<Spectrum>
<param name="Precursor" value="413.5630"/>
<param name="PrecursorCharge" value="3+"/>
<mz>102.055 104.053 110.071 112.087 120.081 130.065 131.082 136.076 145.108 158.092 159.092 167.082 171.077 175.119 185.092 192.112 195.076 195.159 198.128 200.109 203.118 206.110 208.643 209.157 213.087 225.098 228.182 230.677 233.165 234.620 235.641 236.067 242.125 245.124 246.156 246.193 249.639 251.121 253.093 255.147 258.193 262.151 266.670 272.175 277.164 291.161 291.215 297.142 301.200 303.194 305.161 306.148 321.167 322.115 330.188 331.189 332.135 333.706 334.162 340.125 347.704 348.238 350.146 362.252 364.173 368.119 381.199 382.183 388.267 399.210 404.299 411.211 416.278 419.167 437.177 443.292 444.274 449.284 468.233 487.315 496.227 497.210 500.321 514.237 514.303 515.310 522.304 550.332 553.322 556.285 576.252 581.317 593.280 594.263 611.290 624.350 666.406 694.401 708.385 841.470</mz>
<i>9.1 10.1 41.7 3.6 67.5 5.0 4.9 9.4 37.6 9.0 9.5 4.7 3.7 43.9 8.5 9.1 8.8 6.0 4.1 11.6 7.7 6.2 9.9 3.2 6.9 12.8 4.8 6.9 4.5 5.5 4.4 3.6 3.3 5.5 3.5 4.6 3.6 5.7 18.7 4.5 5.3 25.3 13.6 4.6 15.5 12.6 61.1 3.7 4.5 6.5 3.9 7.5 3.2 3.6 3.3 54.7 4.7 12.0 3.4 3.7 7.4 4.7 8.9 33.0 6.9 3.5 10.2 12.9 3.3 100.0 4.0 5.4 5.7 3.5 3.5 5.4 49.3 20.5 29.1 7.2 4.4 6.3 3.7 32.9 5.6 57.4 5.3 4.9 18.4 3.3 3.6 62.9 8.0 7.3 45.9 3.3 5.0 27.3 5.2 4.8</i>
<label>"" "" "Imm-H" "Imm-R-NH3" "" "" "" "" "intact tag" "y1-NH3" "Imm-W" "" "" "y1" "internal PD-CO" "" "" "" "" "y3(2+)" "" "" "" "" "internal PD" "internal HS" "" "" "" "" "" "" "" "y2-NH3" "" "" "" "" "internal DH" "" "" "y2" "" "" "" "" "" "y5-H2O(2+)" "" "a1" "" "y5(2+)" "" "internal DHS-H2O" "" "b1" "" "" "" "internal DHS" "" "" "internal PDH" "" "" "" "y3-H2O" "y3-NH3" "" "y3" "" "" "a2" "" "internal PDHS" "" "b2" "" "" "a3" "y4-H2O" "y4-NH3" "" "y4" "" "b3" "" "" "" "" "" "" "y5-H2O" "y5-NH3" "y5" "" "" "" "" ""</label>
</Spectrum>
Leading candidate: [iTRAQ4plex]-WLAIPDHSR - 99%
Mods: an iTRAQ 4-plex tag on the N-terminus | Calculated mass: 1237.6689 Da | Organism: Mus musculus | Observed mass: 1237.667 Da | Stretches of unproven order: none

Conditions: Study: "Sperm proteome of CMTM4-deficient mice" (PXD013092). Origin (species): Mus musculus. Conditions of this sample: material: sperm; itraq mix: Cmtm4 knockout and wild type. The peptides result from digestion with trypsin. Which instrument? Q Exactive.